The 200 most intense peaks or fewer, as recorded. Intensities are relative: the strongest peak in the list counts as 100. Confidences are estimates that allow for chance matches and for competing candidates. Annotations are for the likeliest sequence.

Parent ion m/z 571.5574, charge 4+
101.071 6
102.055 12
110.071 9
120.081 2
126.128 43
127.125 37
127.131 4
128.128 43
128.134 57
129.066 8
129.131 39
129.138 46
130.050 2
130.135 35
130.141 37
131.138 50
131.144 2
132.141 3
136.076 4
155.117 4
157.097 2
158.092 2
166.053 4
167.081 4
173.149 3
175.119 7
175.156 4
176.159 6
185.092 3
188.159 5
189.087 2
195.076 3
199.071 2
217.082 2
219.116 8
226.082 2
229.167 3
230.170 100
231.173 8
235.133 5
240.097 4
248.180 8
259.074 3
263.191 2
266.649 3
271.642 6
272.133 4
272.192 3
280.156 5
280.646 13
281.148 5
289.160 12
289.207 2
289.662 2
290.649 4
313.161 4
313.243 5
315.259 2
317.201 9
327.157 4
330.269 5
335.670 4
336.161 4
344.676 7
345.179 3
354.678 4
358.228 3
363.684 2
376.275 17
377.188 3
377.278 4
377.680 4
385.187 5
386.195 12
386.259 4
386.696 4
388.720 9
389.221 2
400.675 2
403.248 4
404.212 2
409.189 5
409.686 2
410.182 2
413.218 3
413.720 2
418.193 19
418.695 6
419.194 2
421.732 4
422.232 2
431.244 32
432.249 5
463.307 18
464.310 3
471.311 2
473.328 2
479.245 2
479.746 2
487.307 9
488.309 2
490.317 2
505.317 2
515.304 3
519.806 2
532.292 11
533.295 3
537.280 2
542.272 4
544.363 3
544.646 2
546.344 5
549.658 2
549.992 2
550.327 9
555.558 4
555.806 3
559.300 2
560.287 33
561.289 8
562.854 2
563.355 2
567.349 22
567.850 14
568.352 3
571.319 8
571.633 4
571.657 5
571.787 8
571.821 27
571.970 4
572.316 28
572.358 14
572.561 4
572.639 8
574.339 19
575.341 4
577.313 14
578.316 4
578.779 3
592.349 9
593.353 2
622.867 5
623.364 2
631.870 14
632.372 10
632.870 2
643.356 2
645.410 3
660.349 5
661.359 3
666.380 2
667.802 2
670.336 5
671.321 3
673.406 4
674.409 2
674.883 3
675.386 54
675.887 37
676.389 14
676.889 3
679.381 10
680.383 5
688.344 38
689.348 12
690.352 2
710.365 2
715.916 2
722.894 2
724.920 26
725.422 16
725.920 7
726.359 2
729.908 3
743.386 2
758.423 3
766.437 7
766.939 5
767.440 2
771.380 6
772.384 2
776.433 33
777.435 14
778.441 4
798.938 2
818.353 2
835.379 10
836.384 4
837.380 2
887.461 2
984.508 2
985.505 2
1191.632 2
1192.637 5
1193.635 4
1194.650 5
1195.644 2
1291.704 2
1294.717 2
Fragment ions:
ion	m/z
imm. Q	101.071
imm. E	102.055
tag reporter	126.128
tag reporter	127.125
tag reporter	127.131
tag reporter	128.128
tag reporter	128.134
tag reporter	129.131
tag reporter	129.138
tag reporter	130.135
tag reporter	130.141
tag reporter	131.138
tag reporter	131.144
tag reporter isotope	132.141
PS-CO internal	157.097
PS-H2O internal	167.081
PS internal	185.092
SE-CO internal	189.087
SE-H2O internal	199.071
SE internal	217.082
cleaved tag	230.170
cleaved tag isotope	231.173
a1	289.207
b1	317.201
y1	376.275
y1 isotope	377.278
y5^2	388.720
y5^2 isotope	389.221
a2	403.248
b2	431.244
b2 isotope	432.249
y2	463.307
y2 isotope	464.310
EK(+229.16) internal	487.307
EK(+229.16) internal isotope	488.309
a3	532.292
a3 isotope	533.295
b3-H2O	542.272
precursor-CH4SO^4	555.558
precursor-CH4SO^4 isotope	555.806
b3	560.287
b3 isotope	561.289
y6^2	567.349
y6^2 isotope	567.850
y6^2 2nd isotope	568.352
y3-H2O	574.339
y3-H2O isotope	575.341
y3	592.349
y3 isotope	593.353
y7-H2O^2	622.867
y7-H2O^2 isotope	623.364
y7^2	631.870
y7^2 isotope	632.372
y7^2 2nd isotope	632.870
a4	660.349
y8-H2O^2	666.380
b4-H2O	670.336
b4-NH3	671.321
VSEK(+229.16) internal	673.406
VSEK(+229.16) internal isotope	674.409
y8^2	675.386
y8^2 isotope	675.887
y8^2 2nd isotope	676.389
y8^2 3rd isotope	676.889
y4	679.381
y4 isotope	680.383
b4	688.344
b4 isotope	689.348
b4 2nd isotope	690.352
y9-H2O^2	715.916
y9^2	724.920
y9^2 isotope	725.422
y9^2 2nd isotope	725.920
y5-H2O	758.423
b5-CH4SO	771.380
b5-CH4SO isotope	772.384
y5	776.433
y5 isotope	777.435
y5 2nd isotope	778.441
b5-NH3	818.353
b5	835.379
b5 isotope	836.384
b5 2nd isotope	837.380
Peptide call: (+229.16)-SNEQM(+15.99)VSEK(+229.16)PSESK(+229.16)
Confidence: 0.99
PTMs: a TMT 6/10/11-plex tag on the N-terminus, oxidation on M5, a TMT 6/10/11-plex tag on K9 and a TMT 6/10/11-plex tag on K14 | Formula: C87[13C]12H166N21[15N]3O34S | Theoretical neutral mass: 2282.2033 Da | Precursor mass error: -1.2 ppm | Share of listed intensity explained: 69% | Protein match: Calpastatin (Cast, P51125) | Precursor neutral mass: 2282.200 Da

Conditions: The material is from Mus musculus. Sample conditions: material: CD4+ T cell blasts; extract: streptavidin affinity purification; mixed: p110δ-AviTag vs control pull-down, unstimulated vs TCR-stimulated. The protein sample was treated with trypsin for digestion. Note that the data were acquired on Q Exactive Plus with HCD fragmentation.